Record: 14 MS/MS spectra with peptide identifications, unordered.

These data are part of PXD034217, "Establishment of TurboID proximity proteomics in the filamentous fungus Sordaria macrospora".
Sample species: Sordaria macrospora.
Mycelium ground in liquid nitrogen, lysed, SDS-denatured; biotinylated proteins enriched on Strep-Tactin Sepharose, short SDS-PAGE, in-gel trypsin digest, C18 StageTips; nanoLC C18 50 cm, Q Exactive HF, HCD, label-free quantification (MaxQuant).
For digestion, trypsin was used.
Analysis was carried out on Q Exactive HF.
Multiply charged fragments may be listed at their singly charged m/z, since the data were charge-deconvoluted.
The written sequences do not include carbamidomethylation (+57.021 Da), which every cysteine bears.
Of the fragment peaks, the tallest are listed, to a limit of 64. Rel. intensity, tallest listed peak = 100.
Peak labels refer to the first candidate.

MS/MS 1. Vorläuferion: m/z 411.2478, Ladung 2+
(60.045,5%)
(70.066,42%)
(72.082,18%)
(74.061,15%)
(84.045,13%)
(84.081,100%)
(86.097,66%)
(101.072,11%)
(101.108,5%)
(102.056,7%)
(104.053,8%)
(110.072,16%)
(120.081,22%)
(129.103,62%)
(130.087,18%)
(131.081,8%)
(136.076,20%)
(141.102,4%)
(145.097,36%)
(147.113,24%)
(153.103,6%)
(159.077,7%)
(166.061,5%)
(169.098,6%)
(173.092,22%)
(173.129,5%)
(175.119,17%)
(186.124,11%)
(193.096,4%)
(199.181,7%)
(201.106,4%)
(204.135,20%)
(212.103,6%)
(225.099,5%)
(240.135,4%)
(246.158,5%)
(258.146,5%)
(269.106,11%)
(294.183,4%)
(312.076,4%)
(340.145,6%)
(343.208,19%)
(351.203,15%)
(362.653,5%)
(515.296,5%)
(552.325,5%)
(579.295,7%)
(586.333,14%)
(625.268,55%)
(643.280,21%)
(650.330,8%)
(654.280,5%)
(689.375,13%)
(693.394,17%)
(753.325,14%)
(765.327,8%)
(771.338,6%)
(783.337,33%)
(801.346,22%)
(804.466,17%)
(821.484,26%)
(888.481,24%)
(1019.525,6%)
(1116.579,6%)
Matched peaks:
147.113,y(1) +K
204.135,y(2) +G
351.203,y(3) +F
693.394,y(7)
186.124,b(2) +KG
129.103,y(1)-H2O
130.087,y(1)-NH3
169.098,b(2)-NH3
101.108,a(1)
821.484,precursor
74.061,imm(T)
84.081,imm(K-NH3)
86.097,imm(L/I)
120.081,imm(F)
Best candidate: KGTALFGK
ID confidence: very strong
Monoisotopic mass: 820.4807 Da
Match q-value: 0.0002
Residues the ladder does not order: T3-L5

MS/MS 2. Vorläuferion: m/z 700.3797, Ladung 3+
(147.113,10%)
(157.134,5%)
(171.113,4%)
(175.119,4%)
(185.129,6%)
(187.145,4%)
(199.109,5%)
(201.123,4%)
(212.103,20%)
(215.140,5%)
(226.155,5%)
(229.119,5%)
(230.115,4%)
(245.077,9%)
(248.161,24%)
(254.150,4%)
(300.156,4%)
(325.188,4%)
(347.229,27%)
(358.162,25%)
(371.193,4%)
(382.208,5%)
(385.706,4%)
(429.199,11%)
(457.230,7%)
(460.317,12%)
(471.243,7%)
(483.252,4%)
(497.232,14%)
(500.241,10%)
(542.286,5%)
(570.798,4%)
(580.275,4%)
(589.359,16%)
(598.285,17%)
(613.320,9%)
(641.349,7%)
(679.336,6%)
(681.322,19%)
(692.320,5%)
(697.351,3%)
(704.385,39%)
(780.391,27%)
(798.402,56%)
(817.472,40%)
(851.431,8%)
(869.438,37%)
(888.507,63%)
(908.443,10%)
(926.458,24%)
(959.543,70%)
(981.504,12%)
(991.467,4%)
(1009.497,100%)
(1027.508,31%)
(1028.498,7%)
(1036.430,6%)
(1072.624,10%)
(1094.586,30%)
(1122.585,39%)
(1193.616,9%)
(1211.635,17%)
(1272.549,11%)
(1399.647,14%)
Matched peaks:
147.113,y(1) +K
248.161,y(2) +T
347.229,y(3) +V
460.317,y(4) +I
589.359,y(5) +E
704.385,y(6) +D
817.472,y(7) +L
888.507,y(8) +A
959.543,y(9) +A
1072.624,y(10) +L
199.109,b(2) +TP
483.252,b(6)
598.285,b(7) +D
798.402,b(9) +TV
869.438,b(10) +A
926.458,b(11) +G
1027.508,b(12) +T
1211.635,b(14) +LA
580.275,b(7)-H2O
681.322,b(8)-H2O
780.391,b(9)-H2O
851.431,b(10)-H2O
908.443,b(11)-H2O
1009.497,b(12)-H2O
1122.585,b(13)-H2O
1193.616,b(14)-H2O
171.113,a(2)
157.134,internal LA-CO
185.129,internal LA
187.145,internal TL-CO
201.123,internal TV
212.103,internal PGG
215.140,internal TL
229.119,internal LD
230.115,internal AGT
245.077,internal DE
300.156,internal ALD
358.162,internal LDE
371.193,internal AALD
382.208,internal PGGGL
429.199,internal ALDE
457.230,internal DEIV
471.243,internal LDEI
Best candidate: TPGGGLDTVAGTLAALDEIVTK
ID confidence: very strong
Monoisotopic mass: 2098.1158 Da
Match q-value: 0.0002
Residues the ladder does not order: T1-P2, G3-L6, T8-V9

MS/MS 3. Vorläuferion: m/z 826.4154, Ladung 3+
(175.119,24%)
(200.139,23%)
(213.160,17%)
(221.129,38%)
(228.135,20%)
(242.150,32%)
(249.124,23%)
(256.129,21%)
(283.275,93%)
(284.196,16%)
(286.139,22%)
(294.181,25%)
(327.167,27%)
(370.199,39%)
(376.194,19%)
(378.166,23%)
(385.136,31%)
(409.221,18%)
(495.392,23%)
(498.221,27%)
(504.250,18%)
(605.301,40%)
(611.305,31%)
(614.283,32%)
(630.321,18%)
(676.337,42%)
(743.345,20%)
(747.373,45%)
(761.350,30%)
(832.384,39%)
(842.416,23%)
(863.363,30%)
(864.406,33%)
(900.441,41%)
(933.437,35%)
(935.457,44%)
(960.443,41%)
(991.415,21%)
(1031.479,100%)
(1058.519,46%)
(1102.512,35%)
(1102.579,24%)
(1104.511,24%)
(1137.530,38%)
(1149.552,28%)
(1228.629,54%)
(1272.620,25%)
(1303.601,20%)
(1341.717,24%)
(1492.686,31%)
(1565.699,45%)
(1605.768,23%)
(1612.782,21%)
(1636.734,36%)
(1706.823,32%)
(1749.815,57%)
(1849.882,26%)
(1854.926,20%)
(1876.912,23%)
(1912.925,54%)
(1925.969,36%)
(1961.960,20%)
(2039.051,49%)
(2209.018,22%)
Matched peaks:
175.119,y(1) +R
409.221,y(3) +YA
863.363,y(7)
991.415,y(8) +Q
1104.511,y(9) +L
1303.601,y(11) +AQ
1565.699,y(13) +FD
1636.734,y(14) +A
1749.815,y(15) +L
1961.960,y(17) +LV
385.136,b(4)-H2O
498.221,b(5)-H2O
611.305,b(6)-H2O
Best candidate: ETDGLLVLAFDAQLQSHDDYAR
ID confidence: strong
Monoisotopic mass: 2476.1870 Da
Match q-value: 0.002
Residues the ladder does not order: E1-L5, L6-V7, F10-D11, A12-Q13, S16-D19, Y20-A21

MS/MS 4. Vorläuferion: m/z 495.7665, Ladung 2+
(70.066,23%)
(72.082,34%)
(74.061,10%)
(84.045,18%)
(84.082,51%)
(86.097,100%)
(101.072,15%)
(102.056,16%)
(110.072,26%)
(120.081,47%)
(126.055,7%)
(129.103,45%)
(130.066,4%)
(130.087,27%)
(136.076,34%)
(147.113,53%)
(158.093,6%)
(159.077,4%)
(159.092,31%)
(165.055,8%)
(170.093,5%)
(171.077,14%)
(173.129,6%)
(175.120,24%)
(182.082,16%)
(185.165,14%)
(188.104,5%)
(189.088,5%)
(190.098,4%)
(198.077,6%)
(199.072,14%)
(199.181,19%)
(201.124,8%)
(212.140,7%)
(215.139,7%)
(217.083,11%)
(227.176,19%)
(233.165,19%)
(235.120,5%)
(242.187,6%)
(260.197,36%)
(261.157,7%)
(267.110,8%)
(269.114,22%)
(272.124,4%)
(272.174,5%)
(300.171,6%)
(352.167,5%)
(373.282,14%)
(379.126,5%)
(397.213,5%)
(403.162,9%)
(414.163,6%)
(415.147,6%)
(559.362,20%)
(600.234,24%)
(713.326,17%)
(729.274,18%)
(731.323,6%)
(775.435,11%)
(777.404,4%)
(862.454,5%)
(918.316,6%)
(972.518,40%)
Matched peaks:
147.113,y(1) +K
260.197,y(2) +L
373.282,y(3) +L
559.362,y(4) +W
775.435,y(6) +SE
129.103,y(1)-H2O
130.087,y(1)-NH3
242.187,y(2)-H2O
199.072,b(2)-NH3
414.163,b(4)-H2O
415.147,b(4)-NH3
713.326,b(6)-H2O
101.072,a(1)
188.104,a(2)
403.162,internal SEW
84.045,imm(E-H2O)
84.082,imm(K-NH3)
86.097,imm(L/I)
102.056,imm(E)
159.092,imm(W)
Best candidate: QSSEWLLK
ID confidence: very strong
Monoisotopic mass: 989.5182 Da
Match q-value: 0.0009
Residues the ladder does not order: Q1-S2, S3-E4

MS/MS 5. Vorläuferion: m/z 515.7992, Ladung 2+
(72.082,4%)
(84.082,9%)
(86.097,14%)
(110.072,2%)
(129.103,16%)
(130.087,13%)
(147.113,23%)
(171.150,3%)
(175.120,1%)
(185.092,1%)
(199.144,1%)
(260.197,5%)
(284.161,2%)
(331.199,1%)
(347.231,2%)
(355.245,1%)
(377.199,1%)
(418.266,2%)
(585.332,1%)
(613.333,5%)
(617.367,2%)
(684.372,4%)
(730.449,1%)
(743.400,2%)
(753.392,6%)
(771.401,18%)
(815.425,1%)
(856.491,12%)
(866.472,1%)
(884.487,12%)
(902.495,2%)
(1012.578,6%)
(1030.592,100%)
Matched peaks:
147.113,y(1) +K
260.197,y(2) +L
347.231,y(3) +S
418.266,y(4) +A
199.144,b(2) +VV
355.245,b(3) +R
613.333,b(5) +EE
684.372,b(6) +A
771.401,b(7) +S
884.487,b(8) +L
129.103,y(1)-H2O
130.087,y(1)-NH3
815.425,y(7)-NH3
753.392,b(7)-H2O
377.199,b(7)-H2O(2+)
866.472,b(8)-H2O
171.150,a(2)
856.491,a(8)
1030.592,precursor
72.082,imm(V)
84.082,imm(K-NH3)
86.097,imm(L/I)
Best candidate: VVREEASLK
ID confidence: very strong
Monoisotopic mass: 1029.5819 Da
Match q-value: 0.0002
Residues the ladder does not order: none

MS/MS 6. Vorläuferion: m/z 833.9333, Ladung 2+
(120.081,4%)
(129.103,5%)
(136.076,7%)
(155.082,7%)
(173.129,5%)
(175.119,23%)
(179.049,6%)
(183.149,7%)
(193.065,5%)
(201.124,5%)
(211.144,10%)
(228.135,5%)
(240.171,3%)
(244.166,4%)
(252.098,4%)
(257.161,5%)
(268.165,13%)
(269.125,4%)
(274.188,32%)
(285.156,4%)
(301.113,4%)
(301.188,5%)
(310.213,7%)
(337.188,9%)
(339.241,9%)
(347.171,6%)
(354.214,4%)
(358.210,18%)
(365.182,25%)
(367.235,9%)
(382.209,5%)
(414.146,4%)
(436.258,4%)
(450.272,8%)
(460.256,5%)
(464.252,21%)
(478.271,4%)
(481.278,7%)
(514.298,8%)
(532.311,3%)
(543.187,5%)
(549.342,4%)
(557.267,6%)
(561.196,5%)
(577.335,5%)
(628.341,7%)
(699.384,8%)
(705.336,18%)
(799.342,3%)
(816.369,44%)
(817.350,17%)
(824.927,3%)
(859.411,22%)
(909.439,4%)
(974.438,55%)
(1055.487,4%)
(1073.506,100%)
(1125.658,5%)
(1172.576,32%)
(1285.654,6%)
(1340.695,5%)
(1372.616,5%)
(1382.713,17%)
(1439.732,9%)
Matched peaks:
244.166,y(2) +PK
301.188,y(3) +G
358.210,y(4) +G
514.298,y(6) +GV
628.341,y(7) +N
699.384,y(8) +A
859.411,y(9) +C
974.438,y(10) +D
1073.506,y(11) +V
1172.576,y(12) +V
1285.654,y(13) +L
1382.713,y(14) +P
1439.732,y(15) +G
228.135,b(2) +IN
285.156,b(3) +G
382.209,b(4) +P
129.103,y(1)-H2O
1055.487,y(11)-H2O
365.182,b(4)-NH3
478.271,b(5)-NH3
577.335,b(6)-NH3
257.161,a(3)
354.214,a(4)
824.927,precursor-H2O(2+)
155.082,internal GP
183.149,internal PL-CO
211.144,internal PL
268.165,internal GPL
269.125,internal NGP
310.213,internal PLV
367.235,internal GPLV
Best candidate: INGPLVVDCANGVGGPK
ID confidence: very strong
Monoisotopic mass: 1665.8508 Da
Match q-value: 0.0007
Residues the ladder does not order: I1-N2, G12-V13, P16-K17

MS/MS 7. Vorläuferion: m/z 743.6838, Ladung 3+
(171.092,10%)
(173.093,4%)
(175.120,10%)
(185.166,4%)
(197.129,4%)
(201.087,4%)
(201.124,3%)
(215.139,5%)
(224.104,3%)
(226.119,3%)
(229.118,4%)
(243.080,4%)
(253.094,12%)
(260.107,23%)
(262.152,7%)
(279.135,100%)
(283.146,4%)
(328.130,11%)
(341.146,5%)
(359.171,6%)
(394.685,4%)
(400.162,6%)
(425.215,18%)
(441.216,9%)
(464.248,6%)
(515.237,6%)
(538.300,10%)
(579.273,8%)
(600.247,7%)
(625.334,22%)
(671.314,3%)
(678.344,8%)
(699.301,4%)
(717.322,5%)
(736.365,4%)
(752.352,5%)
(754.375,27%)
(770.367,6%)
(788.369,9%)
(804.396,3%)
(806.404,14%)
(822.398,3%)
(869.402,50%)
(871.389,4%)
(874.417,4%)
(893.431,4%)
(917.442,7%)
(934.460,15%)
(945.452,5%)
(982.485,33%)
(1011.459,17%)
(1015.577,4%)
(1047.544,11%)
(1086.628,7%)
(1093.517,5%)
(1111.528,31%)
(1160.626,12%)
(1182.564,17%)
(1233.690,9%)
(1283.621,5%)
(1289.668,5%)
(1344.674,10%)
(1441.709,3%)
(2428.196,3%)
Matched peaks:
175.120,y(1) +R
262.152,y(2) +S
425.215,y(3) +Y
538.300,y(4) +L
625.334,y(5) +S
754.375,y(6) +E
869.402,y(7) +D
982.485,y(8) +I
1111.528,y(9) +E
1182.564,y(10) +A
1283.621,y(11) +T
806.404,y(15)(2+)
260.107,b(2) +MQ
359.171,b(3) +V
717.322,b(7)
788.369,b(8) +A
736.365,y(6)-H2O
1093.517,y(9)-H2O
243.080,b(2)-NH3
600.247,b(6)-H2O
173.093,internal TA
201.087,internal AE
201.124,internal SL
229.118,internal ID
Best candidate: MQVDGSVAGTTAEIDESLYSR
ID confidence: very strong
Monoisotopic mass: 2228.0267 Da
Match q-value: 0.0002
Residues the ladder does not order: M1-Q2, D4-S6, G9-T10

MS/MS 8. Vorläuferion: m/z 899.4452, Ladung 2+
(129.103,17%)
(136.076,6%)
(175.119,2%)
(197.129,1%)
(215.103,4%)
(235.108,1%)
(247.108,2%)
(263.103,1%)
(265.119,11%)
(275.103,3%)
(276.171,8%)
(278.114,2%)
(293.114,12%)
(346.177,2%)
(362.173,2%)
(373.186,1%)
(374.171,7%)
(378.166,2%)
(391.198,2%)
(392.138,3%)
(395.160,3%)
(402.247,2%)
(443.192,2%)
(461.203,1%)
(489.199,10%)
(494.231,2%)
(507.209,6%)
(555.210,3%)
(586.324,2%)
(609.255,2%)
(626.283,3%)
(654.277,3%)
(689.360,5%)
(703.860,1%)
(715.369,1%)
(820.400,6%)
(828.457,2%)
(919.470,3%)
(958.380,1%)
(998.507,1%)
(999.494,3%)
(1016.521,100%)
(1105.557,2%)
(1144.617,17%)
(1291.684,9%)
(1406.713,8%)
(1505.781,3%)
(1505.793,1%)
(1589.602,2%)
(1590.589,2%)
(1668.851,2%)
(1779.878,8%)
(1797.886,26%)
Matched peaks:
175.119,y(1) +R
402.247,y(3) +LN
689.360,y(6) +GTE
820.400,y(7) +M
919.470,y(8) +V
1016.521,y(9) +P
1144.617,y(10) +K
1291.684,y(11) +F
1406.713,y(12) +D
703.860,y(12)(2+)
1505.781,y(13) +V
1668.851,y(14) +Y
293.114,b(2) +EY
507.209,b(4) +VD
654.277,b(5) +F
998.507,y(9)-H2O
999.494,y(9)-NH3
275.103,b(2)-H2O
374.171,b(3)-H2O
489.199,b(4)-H2O
265.119,a(2)
626.283,a(5)
1797.886,precursor
197.129,internal PV
215.103,internal VD
235.108,internal DF-CO
263.103,internal DF
276.171,internal FK
362.173,internal VDF
378.166,internal YVD
391.198,internal DFK
136.076,imm(Y)
Best candidate: EYVDFKPVMGTELNR
ID confidence: very strong
Monoisotopic mass: 1796.8767 Da
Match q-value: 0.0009
Residues the ladder does not order: G10-E12, L13-N14

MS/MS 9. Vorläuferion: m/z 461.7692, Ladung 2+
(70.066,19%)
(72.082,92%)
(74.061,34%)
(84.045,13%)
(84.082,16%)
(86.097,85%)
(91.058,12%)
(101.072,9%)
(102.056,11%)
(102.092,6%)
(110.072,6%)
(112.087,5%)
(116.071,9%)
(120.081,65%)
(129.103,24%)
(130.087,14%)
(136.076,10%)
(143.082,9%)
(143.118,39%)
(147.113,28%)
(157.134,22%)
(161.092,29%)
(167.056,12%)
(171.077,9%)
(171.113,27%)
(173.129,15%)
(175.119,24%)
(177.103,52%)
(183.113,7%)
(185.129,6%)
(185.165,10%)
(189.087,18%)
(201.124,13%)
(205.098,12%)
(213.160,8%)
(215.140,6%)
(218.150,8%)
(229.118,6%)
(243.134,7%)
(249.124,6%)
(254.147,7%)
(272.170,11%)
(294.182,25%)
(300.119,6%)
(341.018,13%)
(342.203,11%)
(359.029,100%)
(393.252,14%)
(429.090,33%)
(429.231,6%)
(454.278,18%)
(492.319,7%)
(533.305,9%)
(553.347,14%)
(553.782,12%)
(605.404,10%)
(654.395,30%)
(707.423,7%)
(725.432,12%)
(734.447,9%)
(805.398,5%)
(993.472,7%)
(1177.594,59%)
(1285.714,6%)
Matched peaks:
147.113,y(1) +K
294.182,y(2) +F
393.252,y(3) +V
492.319,y(4) +V
605.404,y(5) +L
734.447,y(6) +E
189.087,b(2) +TS
129.103,y(1)-H2O
130.087,y(1)-NH3
171.077,b(2)-H2O
300.119,b(3)-H2O
74.061,a(1)
161.092,a(2)
342.203,internal ELV
72.082,imm(V)
84.045,imm(E-H2O)
84.082,imm(K-NH3)
86.097,imm(L/I)
102.056,imm(E)
120.081,imm(F)
Best candidate: TSELVVFK
ID confidence: very strong
Monoisotopic mass: 921.5171 Da
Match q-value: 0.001
Residues the ladder does not order: T1-S2

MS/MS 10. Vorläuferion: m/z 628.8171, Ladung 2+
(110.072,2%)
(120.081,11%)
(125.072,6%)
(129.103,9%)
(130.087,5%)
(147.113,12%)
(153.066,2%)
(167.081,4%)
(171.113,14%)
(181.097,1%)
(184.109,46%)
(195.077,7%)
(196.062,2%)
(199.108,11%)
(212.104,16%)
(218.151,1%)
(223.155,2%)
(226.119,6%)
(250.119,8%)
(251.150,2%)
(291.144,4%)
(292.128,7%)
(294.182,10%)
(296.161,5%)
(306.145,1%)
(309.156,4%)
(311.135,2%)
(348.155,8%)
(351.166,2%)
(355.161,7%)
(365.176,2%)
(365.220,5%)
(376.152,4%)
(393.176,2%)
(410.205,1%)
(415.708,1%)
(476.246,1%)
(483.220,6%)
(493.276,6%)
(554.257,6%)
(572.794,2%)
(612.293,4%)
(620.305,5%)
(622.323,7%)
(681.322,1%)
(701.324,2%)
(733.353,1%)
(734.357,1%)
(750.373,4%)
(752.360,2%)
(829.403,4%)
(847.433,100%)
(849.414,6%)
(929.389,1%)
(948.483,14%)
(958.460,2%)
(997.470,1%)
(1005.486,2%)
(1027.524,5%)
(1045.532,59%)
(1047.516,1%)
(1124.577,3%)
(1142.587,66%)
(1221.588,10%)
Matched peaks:
147.113,y(1) +K
294.182,y(2) +F
365.220,y(3) +A
493.276,y(4) +Q
622.323,y(5) +E
750.373,y(6) +Q
847.433,y(7) +P
948.483,y(8) +T
1045.532,y(9) +P
1142.587,y(10) +P
212.104,b(2) +NP
309.156,b(3) +P
410.205,b(4) +T
129.103,y(1)-H2O
130.087,y(1)-NH3
476.246,y(4)-NH3
733.353,y(6)-NH3
415.708,y(7)-NH3(2+)
1027.524,y(9)-H2O
1124.577,y(10)-H2O
195.077,b(2)-NH3
291.144,b(3)-H2O
292.128,b(3)-NH3
393.176,b(4)-NH3
184.109,a(2)
620.305,precursor-NH3(2+)
171.113,internal PT-CO
181.097,internal PT-H2O
199.108,internal PT
226.119,internal PQ
296.161,internal PPT
355.161,internal PQE
483.220,internal PQEQ
554.257,internal PQEQA
681.322,internal PTPQEQ
701.324,internal PQEQAF
120.081,imm(F)
Best candidate: NPPTPQEQAFK
ID confidence: very strong
Monoisotopic mass: 1255.6197 Da
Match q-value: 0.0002
Residues the ladder does not order: none

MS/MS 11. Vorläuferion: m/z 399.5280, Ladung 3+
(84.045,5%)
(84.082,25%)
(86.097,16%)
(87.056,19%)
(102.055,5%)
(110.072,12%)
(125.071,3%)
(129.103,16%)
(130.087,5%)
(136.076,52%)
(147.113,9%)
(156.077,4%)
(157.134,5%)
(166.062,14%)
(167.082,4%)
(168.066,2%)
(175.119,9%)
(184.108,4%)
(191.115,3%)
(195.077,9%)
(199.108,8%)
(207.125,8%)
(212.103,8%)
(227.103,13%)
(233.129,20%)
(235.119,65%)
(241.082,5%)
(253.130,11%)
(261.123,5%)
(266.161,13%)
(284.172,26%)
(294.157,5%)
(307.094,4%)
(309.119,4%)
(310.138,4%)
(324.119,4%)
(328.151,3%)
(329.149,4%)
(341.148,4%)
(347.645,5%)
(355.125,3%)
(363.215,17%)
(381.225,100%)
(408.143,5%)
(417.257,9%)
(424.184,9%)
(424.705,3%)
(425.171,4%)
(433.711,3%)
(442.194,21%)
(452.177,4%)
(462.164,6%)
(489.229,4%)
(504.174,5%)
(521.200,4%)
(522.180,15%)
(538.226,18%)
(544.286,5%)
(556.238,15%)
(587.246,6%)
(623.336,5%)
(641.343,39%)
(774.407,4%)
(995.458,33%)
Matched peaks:
147.113,y(1) +K
284.172,y(2) +H
381.225,y(3) +P
191.115,y(3)(2+)
544.286,y(4) +Y
641.343,y(5) +P
212.103,b(2) +NP
341.148,b(3) +E
442.194,b(4) +T
556.238,b(5) +N
129.103,y(1)-H2O
130.087,y(1)-NH3
266.161,y(2)-H2O
363.215,y(3)-H2O
195.077,b(2)-NH3
324.119,b(3)-NH3
424.184,b(4)-H2O
425.171,b(4)-NH3
538.226,b(5)-H2O
87.056,a(1)
184.108,a(2)
199.108,internal PE-CO
207.125,internal PH-CO
227.103,internal PE
233.129,internal PY-CO
235.119,internal PH
261.123,internal PY
310.138,internal PET-H2O
328.151,internal PET
84.045,imm(E-H2O)
84.082,imm(K-NH3)
102.055,imm(E)
110.072,imm(H)
136.076,imm(Y)
Best candidate: NPETNPYPHK
ID confidence: very strong
Monoisotopic mass: 1195.5622 Da
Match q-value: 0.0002
Residues the ladder does not order: N1-P2

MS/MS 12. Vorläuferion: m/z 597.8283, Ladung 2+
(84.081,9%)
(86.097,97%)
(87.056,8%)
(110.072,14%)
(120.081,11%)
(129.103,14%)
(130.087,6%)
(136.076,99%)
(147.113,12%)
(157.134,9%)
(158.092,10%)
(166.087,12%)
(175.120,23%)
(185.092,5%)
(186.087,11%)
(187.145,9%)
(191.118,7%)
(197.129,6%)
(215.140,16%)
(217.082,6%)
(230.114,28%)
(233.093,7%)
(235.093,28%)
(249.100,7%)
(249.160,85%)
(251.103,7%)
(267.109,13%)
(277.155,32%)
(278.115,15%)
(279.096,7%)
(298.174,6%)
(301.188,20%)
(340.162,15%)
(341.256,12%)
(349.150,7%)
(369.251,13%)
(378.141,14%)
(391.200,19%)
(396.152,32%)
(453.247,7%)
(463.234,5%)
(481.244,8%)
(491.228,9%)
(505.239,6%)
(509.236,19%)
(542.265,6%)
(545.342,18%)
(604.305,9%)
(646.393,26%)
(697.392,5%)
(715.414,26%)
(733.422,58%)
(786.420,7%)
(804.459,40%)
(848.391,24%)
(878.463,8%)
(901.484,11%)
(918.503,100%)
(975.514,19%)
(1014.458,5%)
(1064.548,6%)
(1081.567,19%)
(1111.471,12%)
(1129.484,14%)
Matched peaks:
175.120,y(1) +R
545.342,y(5)
646.393,y(6) +T
733.422,y(7) +S
804.459,y(8) +A
918.503,y(9) +N
1081.567,y(10) +Y
277.155,b(2) +IY
391.200,b(3) +N
158.092,y(1)-NH3
715.414,y(7)-H2O
901.484,y(9)-NH3
1064.548,y(10)-NH3
249.160,a(2)
186.087,internal NA
187.145,internal TL-CO
197.129,internal TL-H2O
215.140,internal TL
278.115,internal YN
349.150,internal YNA
86.097,imm(L/I)
87.056,imm(N)
136.076,imm(Y)
Best candidate: IYNASTGTLVR
ID confidence: very strong
Monoisotopic mass: 1193.6404 Da
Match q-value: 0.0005
Residues the ladder does not order: G7-V10

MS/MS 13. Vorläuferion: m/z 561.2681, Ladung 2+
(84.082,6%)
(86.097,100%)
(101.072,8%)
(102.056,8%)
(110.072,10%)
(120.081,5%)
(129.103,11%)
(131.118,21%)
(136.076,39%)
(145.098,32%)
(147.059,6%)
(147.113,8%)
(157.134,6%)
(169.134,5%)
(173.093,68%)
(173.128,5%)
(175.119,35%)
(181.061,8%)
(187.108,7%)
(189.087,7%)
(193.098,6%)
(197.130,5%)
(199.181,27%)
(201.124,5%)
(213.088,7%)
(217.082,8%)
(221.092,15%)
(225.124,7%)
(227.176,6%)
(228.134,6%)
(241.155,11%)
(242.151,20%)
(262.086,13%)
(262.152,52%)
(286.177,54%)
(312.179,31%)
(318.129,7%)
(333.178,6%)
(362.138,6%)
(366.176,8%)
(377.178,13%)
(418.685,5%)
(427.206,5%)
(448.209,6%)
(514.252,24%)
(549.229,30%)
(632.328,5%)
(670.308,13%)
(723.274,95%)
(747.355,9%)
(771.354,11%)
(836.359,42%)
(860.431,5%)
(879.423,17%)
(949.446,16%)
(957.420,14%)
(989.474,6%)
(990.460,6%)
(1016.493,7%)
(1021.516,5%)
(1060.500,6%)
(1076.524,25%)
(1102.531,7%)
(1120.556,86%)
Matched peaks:
147.113,y(1) +K
333.178,y(3) +EG
448.209,y(4) +D
632.328,y(6) +AI
747.355,y(7) +D
860.431,y(8) +I
262.086,b(2) +NM[+15.9949]
129.103,y(1)-H2O
187.108,y(2)-NH3
989.474,y(9)-H2O
84.082,imm(K-NH3)
86.097,imm(L/I)
102.056,imm(E)
Best candidate: NM[+15.9949]IDAIDEGK
ID confidence: strong
Monoisotopic mass: 1120.5070 Da
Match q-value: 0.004
Residues the ladder does not order: N1-M2, A5-I6, E8-G9

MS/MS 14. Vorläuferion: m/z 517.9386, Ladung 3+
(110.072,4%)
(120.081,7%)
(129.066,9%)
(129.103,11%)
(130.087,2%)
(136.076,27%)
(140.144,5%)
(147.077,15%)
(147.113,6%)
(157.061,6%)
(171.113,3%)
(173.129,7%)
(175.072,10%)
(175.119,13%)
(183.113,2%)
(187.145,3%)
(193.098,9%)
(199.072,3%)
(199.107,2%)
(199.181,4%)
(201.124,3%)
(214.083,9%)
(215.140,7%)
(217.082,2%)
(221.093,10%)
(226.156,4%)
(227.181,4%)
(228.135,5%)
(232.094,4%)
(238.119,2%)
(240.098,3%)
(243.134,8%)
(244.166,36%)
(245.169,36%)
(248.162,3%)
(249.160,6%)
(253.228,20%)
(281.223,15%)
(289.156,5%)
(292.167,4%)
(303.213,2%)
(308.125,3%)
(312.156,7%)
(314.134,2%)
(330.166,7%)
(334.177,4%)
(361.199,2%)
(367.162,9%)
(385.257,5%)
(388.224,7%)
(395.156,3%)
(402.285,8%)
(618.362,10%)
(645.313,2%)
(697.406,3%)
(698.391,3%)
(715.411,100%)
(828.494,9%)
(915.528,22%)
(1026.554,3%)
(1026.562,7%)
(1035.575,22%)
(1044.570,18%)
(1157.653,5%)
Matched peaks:
175.119,y(1) +R
303.213,y(2) +K
402.285,y(3) +V
618.362,y(5) +TD
715.411,y(6) +P
828.494,y(7) +L
915.528,y(8) +S
1044.570,y(9) +E
1157.653,y(10) +I
175.072,b(2) +SS
232.094,b(3) +G
395.156,b(4) +Y
385.257,y(3)-NH3
697.406,y(6)-H2O
698.391,y(6)-NH3
1026.554,y(9)-H2O
157.061,b(2)-H2O
214.083,b(3)-H2O
147.077,a(2)
367.162,a(4)
171.113,internal PT-CO
173.129,internal SL-CO
183.113,internal SL-H2O
193.098,internal GY-CO
199.072,internal ES-H2O
199.107,internal PT
201.124,internal SL
215.140,internal IE-CO
217.082,internal ES
221.093,internal GY
243.134,internal IE
308.125,internal SGY
312.156,internal IES-H2O
314.134,internal PTD
330.166,internal IES
334.177,internal GYI
136.076,imm(Y)
Best candidate: SSGYIESLPTDVKR
ID confidence: very strong
Monoisotopic mass: 1550.7940 Da
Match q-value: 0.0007
Residues the ladder does not order: T10-D11